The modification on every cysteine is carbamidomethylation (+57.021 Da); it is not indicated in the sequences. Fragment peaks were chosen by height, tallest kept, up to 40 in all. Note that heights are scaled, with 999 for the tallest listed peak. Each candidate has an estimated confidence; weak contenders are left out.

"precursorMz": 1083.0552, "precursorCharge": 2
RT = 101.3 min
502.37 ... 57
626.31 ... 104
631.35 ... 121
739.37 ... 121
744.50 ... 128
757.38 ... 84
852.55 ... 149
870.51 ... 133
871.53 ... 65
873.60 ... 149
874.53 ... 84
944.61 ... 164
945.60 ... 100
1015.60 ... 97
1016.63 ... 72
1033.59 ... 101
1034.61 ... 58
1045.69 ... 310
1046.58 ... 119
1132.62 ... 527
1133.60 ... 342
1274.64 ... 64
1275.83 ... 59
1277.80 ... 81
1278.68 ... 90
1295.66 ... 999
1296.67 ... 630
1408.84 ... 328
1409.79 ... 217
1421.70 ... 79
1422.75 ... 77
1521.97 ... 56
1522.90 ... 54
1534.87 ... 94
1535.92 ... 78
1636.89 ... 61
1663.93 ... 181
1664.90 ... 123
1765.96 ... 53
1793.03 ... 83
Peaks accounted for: y4 (502.37); b7-18 (626.31); y5 (631.35); b8-18 (739.37); y6 (744.50); b8 (757.38); b9-18 (852.55); b9 (870.51); b9 M+1 (871.53); y7 (873.60); y7 M+1 (874.53); y8 (944.61); y8 M+1 (945.60); b10-18 (1015.60); b10-18 M+1 (1016.63); b10 (1033.59); b10 M+1 (1034.61); y9 (1045.69); y9 M+1 (1046.58); y10 (1132.62); y10 M+1 (1133.60); b13-18 (1274.64); b13-18 M+1 (1275.83); y11-18 (1277.80); y11-17 (1278.68); y11 (1295.66); y11 M+1 (1296.67); y12 (1408.84); y12 M+1 (1409.79); b14 (1421.70); b14 M+1 (1422.75); y13 (1521.97); y13 M+1 (1522.90); b15 (1534.87); b15 M+1 (1535.92); y14 (1636.89); b16 (1663.93); b16 M+1 (1664.90)
Suggested sequence: SLEAGADLIYSTAELEQNLK
Estimated probability: 99%
PTMs: none
Theoretical neutral mass: 2164.0899 Da
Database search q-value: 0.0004
Protein: Large ribosomal subunit protein uL1 (rplA, Q600J7)
Position in protein: 88-107
Protein's organism: Mesomycoplasma hyopneumoniae
Measured neutral mass: 2164.096 Da

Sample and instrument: Species listed for the study: Mesomycoplasma hyopneumoniae 232 and Mycoplasma feriruminatoris. For digestion, trypsin was used. The peptide ions were fragmented by CID; the mass spectrometer was LTQ Orbitrap Velos. The fragment scans are low resolution (about ±0.5 m/z).